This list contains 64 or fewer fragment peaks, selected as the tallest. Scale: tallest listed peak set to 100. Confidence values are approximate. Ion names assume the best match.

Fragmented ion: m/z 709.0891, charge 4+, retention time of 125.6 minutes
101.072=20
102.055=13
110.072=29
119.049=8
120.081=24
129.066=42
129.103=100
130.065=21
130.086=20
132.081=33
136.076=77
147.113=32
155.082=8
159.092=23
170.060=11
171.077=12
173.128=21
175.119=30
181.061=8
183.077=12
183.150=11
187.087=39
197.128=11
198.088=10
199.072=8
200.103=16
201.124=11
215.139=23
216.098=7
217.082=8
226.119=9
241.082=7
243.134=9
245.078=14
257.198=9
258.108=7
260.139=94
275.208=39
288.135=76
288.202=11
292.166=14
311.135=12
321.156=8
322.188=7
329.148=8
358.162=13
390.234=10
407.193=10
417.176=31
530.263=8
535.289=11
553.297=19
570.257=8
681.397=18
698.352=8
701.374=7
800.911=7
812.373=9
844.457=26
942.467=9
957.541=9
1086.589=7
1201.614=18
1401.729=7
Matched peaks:
- 101.072: immonium Q
- 102.055: immonium E
- 129.103: y1-H2O
- 130.086: y1-NH3
- 136.076: immonium Y
- 147.113: y1
- 159.092: immonium W
- 173.128: internal SI-CO
- 198.088: internal QS-H2O
- 200.103: internal AQ
- 201.124: internal SI
- 215.139: internal EL-CO
- 216.098: internal QS
- 217.082: internal DE-CO
- 243.134: internal EL
- 245.078: internal DE
- 257.198: y2-H2O
- 258.108: internal QE
- 260.139: a2
- 275.208: y2
- 288.135: b2
- 292.166: internal YK
- 311.135: internal QEA-H2O
- 329.148: internal QEA
- 358.162: internal IDE
- 390.234: y3
- 407.193: internal KYD
- 417.176: b3
- 530.263: b4
- 535.289: y4-H2O
- 553.297: y4
- 570.257: internal YKYD
- 681.397: y5
- 701.374: y11^2+
- 800.911: y13^2+
- 844.457: y6
- 957.541: y7
- 1086.589: y8
- 1201.614: y9
- 1401.729: y11
Peptide call: TWELANNM[+15.9949]QEAQSIDEIYKYDKK - very strong
Chemical formula: C124H189N31O43S
Precursor mass error: -0.1 ppm
Bond coverage: 14 of 22
From protein: COP9 signalosome complex subunit 5 (COPS5, Q92905)
Neutral mass: 2832.327 Da

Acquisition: The biological source of the sample is Homo sapiens. Recorded for this sample: strain: HUVEC (primary human umbilical vein endothelial cells); material: endothelial cells; treatment: interleukin 1-beta; extract: cytoplasmic fraction; method: Q Exactive, data-dependent acquisition, label-free. The proteins had been digested by trypsin. Spectra were acquired by HCD fragmentation.